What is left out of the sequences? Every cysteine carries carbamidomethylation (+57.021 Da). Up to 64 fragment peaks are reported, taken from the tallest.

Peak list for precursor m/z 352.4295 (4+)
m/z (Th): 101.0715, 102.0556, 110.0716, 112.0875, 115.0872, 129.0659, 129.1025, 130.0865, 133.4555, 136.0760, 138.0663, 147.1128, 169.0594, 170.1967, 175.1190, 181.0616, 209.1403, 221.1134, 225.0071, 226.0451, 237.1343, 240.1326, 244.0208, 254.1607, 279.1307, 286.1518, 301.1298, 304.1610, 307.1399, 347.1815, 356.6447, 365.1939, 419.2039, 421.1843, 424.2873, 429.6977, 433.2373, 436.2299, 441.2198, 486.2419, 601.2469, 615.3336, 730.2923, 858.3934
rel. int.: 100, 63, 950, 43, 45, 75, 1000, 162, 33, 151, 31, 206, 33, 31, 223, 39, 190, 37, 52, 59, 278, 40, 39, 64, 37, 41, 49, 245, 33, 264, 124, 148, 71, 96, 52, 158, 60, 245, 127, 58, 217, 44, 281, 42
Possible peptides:
1) HVQALKECHER (99%)
Modified residues: only the fixed ones
Calculated mass: 1405.6885 Da
Precursor error: +0.3 ppm
Matched intensity: 64%
Residues the ladder does not order: H1-V2
Labelled peaks:
| m/z | ion |
|---|---|
| 101.0715 | imm(Q) |
| 102.0556 | imm(E) |
| 110.0716 | imm(H) |
| 112.0875 | imm(R-NH3) |
| 175.1190 | y1 |
| 209.1403 | a2 |
| 221.1134 | y3^2 |
| 237.1343 | b2 |
| 286.1518 | y2-H2O |
| 301.1298 | y4^2 |
| 304.1610 | y2 |
| 347.1815 | b3-H2O |
| 356.6447 | y5-H2O^2 |
| 365.1939 | b3 |
| 419.2039 | b4-NH3 |
| 421.1843 | y6-NH3^2 |
| 429.6977 | y6^2 |
| 436.2299 | b4 |
| 441.2198 | y3 |
| 486.2419 | y7^2 |
| 601.2469 | y4 |
| 730.2923 | y5 |
| 858.3934 | y6 |

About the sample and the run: The sample material stems from Arabidopsis thaliana.